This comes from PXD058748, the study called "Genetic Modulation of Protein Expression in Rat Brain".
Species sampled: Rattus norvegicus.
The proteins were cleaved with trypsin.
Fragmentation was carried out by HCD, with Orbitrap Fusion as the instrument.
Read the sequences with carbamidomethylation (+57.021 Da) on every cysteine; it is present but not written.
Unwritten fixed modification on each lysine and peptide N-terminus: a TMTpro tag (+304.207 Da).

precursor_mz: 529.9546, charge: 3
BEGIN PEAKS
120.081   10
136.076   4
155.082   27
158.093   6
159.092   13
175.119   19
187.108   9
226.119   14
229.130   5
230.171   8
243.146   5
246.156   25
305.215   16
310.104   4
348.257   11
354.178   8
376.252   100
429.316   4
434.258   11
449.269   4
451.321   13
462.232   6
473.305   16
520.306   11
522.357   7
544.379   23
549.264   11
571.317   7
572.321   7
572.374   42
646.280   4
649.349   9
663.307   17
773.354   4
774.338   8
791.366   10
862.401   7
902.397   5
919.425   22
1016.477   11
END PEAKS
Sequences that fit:
1. APVPGAQNSSEAR [high]
Molecular formula: C60[13C]7H111N19[15N]2O23
Theoretical neutral mass: 1586.8337 Da
Precursor error: +5.2 ppm
Bond coverage: 11 of 12
Protein match: Stomatin-like protein 2, mitochondrial (Stoml2, Q4FZT0)
Location: 322-334
Measured neutral mass: 1586.842 Da
Order not fixed by the main ion series: S10-E11
Matched peaks: 155.082 int PG | 158.093 y1-NH3 | 175.119 y1 | 226.119 int PGA | 229.130 y2-NH3 | 246.156 y2 | 305.215 whole tag | 348.257 a1 | 354.178 int PGAQ | 376.252 b1 | 462.232 y4 | 473.305 b2 | 544.379 a3 | 549.264 y5 | 572.374 b3 | 646.280 y6-NH3 | 663.307 y6 | 773.354 y7-H2O | 774.338 y7-NH3 | 791.366 y7 | 862.401 y8 | 902.397 y9-NH3 | 919.425 y9 | 1016.477 y10